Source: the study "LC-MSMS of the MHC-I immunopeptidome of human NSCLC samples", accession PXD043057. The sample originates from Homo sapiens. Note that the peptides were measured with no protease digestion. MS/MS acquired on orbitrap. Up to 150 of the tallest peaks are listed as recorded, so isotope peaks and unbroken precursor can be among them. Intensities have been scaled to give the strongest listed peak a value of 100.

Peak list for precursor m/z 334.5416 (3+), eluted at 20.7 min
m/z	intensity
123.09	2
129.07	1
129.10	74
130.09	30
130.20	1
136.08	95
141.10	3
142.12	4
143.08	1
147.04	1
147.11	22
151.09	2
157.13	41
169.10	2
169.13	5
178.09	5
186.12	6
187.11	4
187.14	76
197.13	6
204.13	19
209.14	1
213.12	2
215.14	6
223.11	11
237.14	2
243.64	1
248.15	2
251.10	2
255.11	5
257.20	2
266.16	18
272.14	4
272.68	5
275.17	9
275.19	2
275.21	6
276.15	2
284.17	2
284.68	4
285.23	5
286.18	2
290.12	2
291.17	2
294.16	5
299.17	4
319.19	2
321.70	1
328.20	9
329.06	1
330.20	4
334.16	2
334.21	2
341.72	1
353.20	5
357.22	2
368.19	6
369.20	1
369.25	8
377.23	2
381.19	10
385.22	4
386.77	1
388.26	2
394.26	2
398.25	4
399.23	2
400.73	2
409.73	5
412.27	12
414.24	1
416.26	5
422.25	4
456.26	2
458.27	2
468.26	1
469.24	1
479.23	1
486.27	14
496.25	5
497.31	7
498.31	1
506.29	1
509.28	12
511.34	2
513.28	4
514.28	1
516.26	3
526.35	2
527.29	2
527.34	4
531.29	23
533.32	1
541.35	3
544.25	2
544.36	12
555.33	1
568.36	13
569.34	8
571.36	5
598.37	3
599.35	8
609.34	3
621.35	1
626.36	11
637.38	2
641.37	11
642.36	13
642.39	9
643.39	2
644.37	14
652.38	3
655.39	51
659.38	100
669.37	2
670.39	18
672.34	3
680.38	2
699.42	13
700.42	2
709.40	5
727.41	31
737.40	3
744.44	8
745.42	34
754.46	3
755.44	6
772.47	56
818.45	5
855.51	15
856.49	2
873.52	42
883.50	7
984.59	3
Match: KTIDRLAGK
Conf.: 99%
PTMs: none | Chemical formula: C43H80N14O13 | Intensity explained: 38% | Bond coverage: 8 of 8 | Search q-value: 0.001 | From protein: Immunoglobulin alpha-2 heavy chain (P0DOX2) | Location: 429-437
Identified fragments: y1-H2O 129.10; y1-NH3 130.09; y1 147.11; y2-H2O 186.12; y2-NH3 187.11; y2 204.13; b2-NH3 213.12; y5++ 272.68; y3 275.17; b5-NH3++ 299.17; y6++ 330.20; IDR internal 385.22; y4 388.26; RLAG internal 398.25; DRLA internal 456.26; TIDR internal 486.27; IDRL internal 498.31; y5-NH3 527.34; y5 544.36; y6-H2O 641.37; y6-NH3 642.36; y6 659.38; y7-H2O 754.46; y7-NH3 755.44; y7 772.47; b8 855.51; y8-NH3 856.49; y8 873.52